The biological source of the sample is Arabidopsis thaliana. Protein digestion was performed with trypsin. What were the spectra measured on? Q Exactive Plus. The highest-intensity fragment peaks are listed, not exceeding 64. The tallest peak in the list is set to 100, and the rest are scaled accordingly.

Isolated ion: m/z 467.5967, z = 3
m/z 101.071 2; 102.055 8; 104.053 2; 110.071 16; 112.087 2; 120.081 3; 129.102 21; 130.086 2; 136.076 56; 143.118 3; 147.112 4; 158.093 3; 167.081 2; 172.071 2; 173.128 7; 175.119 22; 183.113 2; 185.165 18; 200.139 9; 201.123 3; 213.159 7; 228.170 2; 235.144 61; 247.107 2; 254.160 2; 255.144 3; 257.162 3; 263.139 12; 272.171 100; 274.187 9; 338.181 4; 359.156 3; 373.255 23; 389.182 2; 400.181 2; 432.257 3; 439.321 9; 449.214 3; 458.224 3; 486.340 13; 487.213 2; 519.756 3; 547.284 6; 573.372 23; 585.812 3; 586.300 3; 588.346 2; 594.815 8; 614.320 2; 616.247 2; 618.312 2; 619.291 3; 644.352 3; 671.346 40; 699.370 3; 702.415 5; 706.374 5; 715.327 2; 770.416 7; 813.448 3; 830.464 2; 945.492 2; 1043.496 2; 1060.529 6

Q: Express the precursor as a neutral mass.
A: Neutral mass: 1399.768 Da; formula: (m/z − 1.00728) × 3.

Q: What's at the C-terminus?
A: R = arginine.

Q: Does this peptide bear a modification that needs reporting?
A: No, none to report.

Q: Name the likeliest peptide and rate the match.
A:
1) IVKDDQESIVVR (prob. 99%)

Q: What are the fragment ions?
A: 373.26 [y3+], 573.37 [y5+], 175.12 [y1+], 185.17 [a2+], 486.34 [y4+], 274.19 [y2+], 594.82 [y10++], 102.06 [immonium E], 213.16 [b2+], 1060.53 [y9+], 702.42 [y6+], 257.16 [y2-NH3+], 586.30 [y10-NH3++], 644.35 [y11++], 458.22 [b8++], 585.81 [y10-H2O++], 699.37 [b6+], 359.16 [int KDD], 158.09 [y1-NH3+], 813.45 [y7-NH3+], 1043.50 [y9-NH3+], 112.09 [immonium R-NH3], 945.49 [y8+], 101.07 [immonium Q], 487.21 [int KDDQ]

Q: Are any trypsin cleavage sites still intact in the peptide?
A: 1, namely after K3.

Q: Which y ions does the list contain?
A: y1, y2, y3, y4, y5, y6, y8, y9, y10 and y11.